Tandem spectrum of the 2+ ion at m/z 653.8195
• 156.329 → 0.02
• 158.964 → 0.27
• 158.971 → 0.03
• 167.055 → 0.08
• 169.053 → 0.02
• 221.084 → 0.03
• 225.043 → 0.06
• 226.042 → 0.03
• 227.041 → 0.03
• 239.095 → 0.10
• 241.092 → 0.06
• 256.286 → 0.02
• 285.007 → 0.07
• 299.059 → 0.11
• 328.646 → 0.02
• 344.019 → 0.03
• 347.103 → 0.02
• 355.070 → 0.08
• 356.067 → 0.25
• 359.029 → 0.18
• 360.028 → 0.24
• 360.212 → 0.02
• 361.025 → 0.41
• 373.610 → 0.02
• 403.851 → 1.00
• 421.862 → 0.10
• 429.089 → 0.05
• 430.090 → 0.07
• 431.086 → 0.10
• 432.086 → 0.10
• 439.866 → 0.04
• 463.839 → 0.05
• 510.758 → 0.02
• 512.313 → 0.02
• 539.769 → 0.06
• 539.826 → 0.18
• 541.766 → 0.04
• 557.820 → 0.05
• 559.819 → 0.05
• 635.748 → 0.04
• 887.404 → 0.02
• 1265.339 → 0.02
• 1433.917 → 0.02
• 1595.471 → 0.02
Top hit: no confident match
Neutral mass: 1305.624 Da

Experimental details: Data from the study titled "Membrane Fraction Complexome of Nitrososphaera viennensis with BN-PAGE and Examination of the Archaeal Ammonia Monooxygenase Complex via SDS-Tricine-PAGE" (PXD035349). Material from Nitrososphaera viennensis EN76 was analysed. Sample conditions: strain: EN76; material: membrane fraction; medium: freshwater medium with ammonium chloride and pyruvate; setting: continuous bioreactor culture; extract: n-dodecyl-beta-D-maltoside solubilised membrane proteins, gel bands. Protease used: trypsin. MS instrument: Q Exactive HF. Processing: isotope clusters collapsed and converted to charge 1; other peaks left as measured.